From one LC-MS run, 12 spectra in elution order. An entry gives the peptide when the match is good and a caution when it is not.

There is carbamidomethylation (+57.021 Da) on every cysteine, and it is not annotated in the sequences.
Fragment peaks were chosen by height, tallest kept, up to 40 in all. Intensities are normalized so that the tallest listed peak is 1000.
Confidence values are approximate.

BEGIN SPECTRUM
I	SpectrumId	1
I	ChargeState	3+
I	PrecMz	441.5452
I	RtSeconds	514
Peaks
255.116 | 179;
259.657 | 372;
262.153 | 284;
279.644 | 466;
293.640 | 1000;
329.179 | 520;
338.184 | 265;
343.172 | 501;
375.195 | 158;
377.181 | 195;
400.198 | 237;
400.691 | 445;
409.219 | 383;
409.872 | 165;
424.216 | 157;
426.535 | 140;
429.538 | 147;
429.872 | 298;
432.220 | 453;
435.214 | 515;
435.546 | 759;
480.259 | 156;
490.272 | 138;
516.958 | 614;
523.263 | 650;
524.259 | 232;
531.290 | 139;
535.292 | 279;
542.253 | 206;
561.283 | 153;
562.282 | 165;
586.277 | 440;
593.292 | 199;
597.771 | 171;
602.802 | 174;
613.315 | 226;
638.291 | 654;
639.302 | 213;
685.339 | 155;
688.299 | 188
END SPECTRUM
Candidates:
* HRYEVN[+0.9840]NAYR - 0.95
Elemental formula: C57H83N19O18 | Bonds covered: 6 of 9 | Species: Myxococcus xanthus | Neutral mass: 1321.614 Da | Order taken from the database: R2-E4, Y9-R10
Assigned peaks:
293.640: b(4) 2+
338.184: y(2)
343.172: b(5) 2+
400.691: b(6) 2+
409.219: y(3)
435.546: prec-H2O 3+
523.263: y(4)
586.277: b(4)
593.292: y(9) 2+
638.291: y(5)
685.339: b(5)

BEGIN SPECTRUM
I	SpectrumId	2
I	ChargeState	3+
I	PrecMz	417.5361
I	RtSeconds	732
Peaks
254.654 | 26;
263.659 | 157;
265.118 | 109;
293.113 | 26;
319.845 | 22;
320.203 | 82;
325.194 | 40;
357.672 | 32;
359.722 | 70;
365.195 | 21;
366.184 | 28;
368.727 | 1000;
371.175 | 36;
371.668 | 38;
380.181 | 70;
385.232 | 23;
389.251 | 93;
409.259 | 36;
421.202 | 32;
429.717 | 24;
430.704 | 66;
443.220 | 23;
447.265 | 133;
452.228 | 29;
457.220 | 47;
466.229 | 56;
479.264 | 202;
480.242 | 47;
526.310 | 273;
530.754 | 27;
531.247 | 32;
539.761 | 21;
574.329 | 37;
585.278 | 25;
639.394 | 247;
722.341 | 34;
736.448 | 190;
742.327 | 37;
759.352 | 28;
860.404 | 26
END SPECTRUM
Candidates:
* ATQDIHGAHVMA - 0.85
Elemental formula: C52H83N17O17S | Bonds covered: 5 of 11 | Species: Myxococcus xanthus | Neutral mass: 1249.586 Da | Cleavage: one end was not made by the enzyme | Order taken from the database: A1-T2, Q3-I5, G7-A8, V10-A12
Assigned peaks:
457.220: y(4)
466.229: b(9) 2+
530.754: y(10)-H2O 2+
531.247: y(10)-NH3 2+
539.761: y(10) 2+
585.278: y(6)
722.341: y(7)

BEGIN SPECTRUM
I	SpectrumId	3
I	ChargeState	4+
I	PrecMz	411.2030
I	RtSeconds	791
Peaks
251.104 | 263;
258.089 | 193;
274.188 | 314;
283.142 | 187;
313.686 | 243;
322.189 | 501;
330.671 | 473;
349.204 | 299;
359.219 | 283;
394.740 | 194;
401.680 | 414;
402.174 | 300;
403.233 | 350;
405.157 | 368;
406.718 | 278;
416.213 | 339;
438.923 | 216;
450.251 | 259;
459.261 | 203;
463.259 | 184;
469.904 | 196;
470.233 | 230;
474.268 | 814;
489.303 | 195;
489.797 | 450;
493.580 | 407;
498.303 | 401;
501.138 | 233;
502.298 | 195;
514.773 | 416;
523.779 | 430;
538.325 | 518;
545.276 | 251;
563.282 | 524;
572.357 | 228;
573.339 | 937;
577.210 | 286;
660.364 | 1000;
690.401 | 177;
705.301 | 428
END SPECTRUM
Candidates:
* YAHESELDAHLQTK - 0.90
Elemental formula: C71H108N20O25 | Bonds covered: 7 of 13 | Species: Myxococcus xanthus | Neutral mass: 1640.783 Da | Cleavage: one end was not made by the enzyme | Order taken from the database: H3-E6, L11-K14
Assigned peaks:
313.686: y(5) 2+
349.204: y(6) 2+
406.718: y(7) 2+
463.259: y(8) 2+
469.904: y(12) 3+
489.303: y(4)
493.580: y(13) 3+

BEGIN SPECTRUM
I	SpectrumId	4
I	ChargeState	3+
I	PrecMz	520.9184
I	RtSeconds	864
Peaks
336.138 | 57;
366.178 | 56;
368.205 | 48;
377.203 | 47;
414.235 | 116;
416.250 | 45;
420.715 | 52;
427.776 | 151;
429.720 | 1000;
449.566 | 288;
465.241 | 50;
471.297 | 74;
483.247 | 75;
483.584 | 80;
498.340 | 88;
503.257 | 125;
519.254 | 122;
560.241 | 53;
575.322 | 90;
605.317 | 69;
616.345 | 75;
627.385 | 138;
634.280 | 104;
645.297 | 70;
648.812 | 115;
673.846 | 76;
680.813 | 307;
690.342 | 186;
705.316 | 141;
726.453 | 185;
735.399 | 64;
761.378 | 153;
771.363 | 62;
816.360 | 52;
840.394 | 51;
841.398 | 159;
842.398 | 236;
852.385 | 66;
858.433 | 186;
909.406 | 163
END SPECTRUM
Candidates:
* TVAGIDSTHDEM[+15.9949]LR - 0.60
Neutral mass: 1559.733 Da
Assigned peaks:
560.241: y(9) 2+
645.297: y(11) 2+
648.812: y(12)-CH4SO 2+
680.813: y(12) 2+
816.360: y(6)

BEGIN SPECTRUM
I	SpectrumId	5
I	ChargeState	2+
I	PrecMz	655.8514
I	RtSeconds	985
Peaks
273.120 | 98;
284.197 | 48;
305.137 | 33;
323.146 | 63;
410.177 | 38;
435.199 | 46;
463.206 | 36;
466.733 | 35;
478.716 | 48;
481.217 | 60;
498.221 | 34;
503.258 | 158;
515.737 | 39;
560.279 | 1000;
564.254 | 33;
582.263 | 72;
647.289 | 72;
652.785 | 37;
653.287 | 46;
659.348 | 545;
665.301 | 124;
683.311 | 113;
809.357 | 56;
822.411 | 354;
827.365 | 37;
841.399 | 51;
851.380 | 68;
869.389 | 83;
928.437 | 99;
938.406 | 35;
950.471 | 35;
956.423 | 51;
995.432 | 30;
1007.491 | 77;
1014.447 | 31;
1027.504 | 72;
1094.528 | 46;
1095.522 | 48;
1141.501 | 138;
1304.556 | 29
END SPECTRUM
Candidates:
* VAIVSGQTSSAKY - 0.70
Neutral mass: 1309.688 Da
Assigned peaks:
284.197: b(3)
841.399: y(8)
928.437: y(9)
1027.504: y(10)

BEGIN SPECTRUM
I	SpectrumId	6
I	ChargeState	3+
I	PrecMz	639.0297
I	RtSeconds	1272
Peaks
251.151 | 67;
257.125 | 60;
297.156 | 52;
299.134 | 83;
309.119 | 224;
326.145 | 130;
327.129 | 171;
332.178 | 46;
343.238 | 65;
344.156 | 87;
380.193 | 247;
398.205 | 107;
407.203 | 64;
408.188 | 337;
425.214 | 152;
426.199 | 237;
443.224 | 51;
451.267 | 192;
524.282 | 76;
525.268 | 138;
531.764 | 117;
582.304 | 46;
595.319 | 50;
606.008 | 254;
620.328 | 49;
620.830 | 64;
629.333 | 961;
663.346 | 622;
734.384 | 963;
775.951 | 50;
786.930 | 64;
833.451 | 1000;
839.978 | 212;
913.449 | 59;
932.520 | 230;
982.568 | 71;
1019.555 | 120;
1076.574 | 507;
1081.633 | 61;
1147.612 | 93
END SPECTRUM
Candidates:
* VHQDIAAVVEASRPVPVK - 0.75
Neutral mass: 1914.067 Da
Assigned peaks:
297.156: b(5) 2+
343.238: y(3)
606.008: y(17) 3+
775.951: y(15) 2+
786.930: b(15) 2+
839.978: y(16) 2+
982.568: y(9)
1081.633: y(10)

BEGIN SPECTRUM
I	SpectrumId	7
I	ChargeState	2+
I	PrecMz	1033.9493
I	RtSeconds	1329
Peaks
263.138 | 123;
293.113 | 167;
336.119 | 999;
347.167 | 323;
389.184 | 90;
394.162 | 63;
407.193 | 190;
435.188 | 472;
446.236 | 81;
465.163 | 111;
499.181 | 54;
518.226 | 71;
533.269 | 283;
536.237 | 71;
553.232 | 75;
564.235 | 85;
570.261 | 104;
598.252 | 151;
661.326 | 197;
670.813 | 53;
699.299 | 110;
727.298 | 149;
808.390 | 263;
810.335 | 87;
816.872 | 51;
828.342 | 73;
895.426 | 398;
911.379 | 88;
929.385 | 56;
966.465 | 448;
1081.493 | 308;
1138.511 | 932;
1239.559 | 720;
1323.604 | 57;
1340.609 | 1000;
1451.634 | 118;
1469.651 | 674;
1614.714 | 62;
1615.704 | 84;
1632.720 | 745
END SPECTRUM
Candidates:
* GDYVYETTGDASFQSVDGR - 0.99
Elemental formula: C88H127N23O35 | Bonds covered: 14 of 18 | Species: Myxococcus xanthus | Neutral mass: 2065.884 Da | Cleavage: one end was not made by the enzyme | Order taken from the database: G1-Y3, D17-R19
Assigned peaks:
263.138: int YV
293.113: int YE
336.119: b(3)
347.167: y(3)
394.162: int YET
407.193: a(4)
435.188: b(4)
446.236: y(4)
533.269: y(5)
598.252: b(5)
661.326: y(6)
670.813: y(13) 2+
699.299: a(6)
727.298: b(6)
808.390: y(7)
810.335: b(7)-H2O
828.342: b(7)
895.426: y(8)
911.379: b(8)-H2O
929.385: b(8)
966.465: y(9)
1081.493: y(10)
1138.511: y(11)
1239.559: y(12)
1340.609: y(13)
1451.634: y(14)-H2O
1469.651: y(14)
1614.714: y(15)-H2O
1615.704: y(15)-H2O 13C
1632.720: y(15)

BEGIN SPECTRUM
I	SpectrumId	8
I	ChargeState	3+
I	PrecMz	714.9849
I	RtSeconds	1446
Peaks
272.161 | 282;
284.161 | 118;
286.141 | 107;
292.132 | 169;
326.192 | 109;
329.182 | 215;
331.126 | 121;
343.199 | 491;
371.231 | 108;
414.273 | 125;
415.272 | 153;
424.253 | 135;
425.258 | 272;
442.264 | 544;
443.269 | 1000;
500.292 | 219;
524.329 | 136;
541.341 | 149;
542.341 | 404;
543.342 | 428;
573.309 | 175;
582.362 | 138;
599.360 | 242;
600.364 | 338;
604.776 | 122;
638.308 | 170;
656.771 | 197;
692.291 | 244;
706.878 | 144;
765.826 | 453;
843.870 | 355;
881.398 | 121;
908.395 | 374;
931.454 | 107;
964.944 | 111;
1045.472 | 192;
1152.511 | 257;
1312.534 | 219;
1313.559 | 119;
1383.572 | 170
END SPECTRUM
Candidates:
* LYGHSSASGANYVSNEVDCL - 0.60
Neutral mass: 2141.933 Da
Assigned peaks:
292.132: y(2)
604.776: b(12) 2+
1045.472: b(11)

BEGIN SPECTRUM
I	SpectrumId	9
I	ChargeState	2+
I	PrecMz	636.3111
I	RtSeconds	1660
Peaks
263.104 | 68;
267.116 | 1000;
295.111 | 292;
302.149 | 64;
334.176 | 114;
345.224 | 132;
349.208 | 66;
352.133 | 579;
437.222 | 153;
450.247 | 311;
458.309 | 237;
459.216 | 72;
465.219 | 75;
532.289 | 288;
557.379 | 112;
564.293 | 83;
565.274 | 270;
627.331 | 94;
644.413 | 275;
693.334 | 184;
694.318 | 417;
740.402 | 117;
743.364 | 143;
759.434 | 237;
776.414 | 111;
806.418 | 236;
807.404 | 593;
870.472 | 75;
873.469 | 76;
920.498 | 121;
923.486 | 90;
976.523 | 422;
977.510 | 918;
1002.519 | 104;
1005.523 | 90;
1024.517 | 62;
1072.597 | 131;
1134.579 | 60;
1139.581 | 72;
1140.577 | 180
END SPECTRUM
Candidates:
* MYGLLEN[+0.9840]QFR - 0.98
Elemental formula: C57H86N14O17S | Bonds covered: 7 of 9 | Species: Myxococcus xanthus | Neutral mass: 1270.608 Da | Order taken from the database: Q8-R10
Assigned peaks:
267.116: a(2)
295.111: b(2)
334.176: int YGL
352.133: b(3)
437.222: a(4)
450.247: y(3)
465.219: b(4)
565.274: y(4)
694.318: y(5)
807.404: y(6)
920.498: y(7)
977.510: y(8)
1140.577: y(9)

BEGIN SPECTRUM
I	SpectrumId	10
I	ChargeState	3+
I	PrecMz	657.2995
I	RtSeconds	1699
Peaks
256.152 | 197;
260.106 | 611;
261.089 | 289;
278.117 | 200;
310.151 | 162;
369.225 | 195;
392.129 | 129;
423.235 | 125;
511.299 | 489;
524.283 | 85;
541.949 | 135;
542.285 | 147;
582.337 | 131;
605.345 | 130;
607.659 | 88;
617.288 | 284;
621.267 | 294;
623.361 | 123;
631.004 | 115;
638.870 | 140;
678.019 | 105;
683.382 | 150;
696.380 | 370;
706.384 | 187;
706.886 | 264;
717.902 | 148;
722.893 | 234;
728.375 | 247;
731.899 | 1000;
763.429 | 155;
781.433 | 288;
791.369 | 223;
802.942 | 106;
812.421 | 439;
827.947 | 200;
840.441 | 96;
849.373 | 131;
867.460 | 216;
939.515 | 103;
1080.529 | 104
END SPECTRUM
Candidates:
* YLYYAGTGTGMGIADEMR isolated at M+1 - 0.60
Neutral mass: 1968.877 Da (M+1 peak)
Assigned peaks:
621.267: y(5)
791.369: y(7)

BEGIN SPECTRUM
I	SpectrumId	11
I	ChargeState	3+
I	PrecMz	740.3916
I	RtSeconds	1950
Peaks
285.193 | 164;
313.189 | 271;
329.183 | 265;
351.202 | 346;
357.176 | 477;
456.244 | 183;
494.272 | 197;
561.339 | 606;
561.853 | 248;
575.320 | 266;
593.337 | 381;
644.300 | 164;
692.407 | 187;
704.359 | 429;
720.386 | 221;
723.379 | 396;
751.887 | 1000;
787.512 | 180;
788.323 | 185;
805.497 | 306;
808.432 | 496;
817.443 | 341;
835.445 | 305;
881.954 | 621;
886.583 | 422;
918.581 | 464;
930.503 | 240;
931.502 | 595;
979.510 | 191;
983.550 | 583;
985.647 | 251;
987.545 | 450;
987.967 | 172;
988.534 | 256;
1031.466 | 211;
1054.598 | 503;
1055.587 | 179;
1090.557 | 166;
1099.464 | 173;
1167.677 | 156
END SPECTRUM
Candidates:
* DAGLVFIGPEAEAITLM[+15.9949]GNKR isolated at M+1 - 0.90
Elemental formula: C97H160N26O31S | Bonds covered: 6 of 20 | Species: Myxococcus xanthus | Neutral mass: 2218.153 Da (M+1 peak) | Order taken from the database: D1-L4, P9-I14, T15-R21
Assigned peaks:
329.183: a(4)
357.176: b(4)
456.244: b(5)
723.379: y(13) 2+
751.887: y(14) 2+
808.432: y(15) 2+
817.443: y(7)-H2O
835.445: y(7)
881.954: y(16) 2+
930.503: y(8)-H2O
931.502: y(17) 2+
979.510: y(18)-NH3 2+

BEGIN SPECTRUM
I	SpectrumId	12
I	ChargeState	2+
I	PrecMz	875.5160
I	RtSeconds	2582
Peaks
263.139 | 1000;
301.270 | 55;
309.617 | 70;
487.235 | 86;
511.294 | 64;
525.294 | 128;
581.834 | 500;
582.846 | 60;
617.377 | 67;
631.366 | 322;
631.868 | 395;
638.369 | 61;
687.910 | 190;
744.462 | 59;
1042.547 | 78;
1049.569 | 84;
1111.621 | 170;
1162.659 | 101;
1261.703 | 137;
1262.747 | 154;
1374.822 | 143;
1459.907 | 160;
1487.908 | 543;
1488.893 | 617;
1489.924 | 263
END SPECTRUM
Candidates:
* ARELSPQGPIIVLLPF - 0.80
Neutral mass: 1749.017 Da
Assigned peaks:
263.139: y(2)
525.294: b(10) 2+
581.834: b(11) 2+
631.366: b(12) 2+
631.868: b(12) 2+ 13C
687.910: b(13) 2+
744.462: b(14) 2+
1049.569: b(10)
1162.659: b(11)
1261.703: b(12)
1262.747: y(12)-H2O
1374.822: b(13)
1459.907: a(14)
1487.908: b(14)

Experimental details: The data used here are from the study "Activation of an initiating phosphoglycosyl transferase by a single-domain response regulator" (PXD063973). The sample comes from Myxococcus xanthus DK 1622. Conditions of this sample: strain: DK1622 background; material: cells. The proteins were cleaved with trypsin. Note that the data were acquired on Orbitrap Exploris 480 with HCD fragmentation.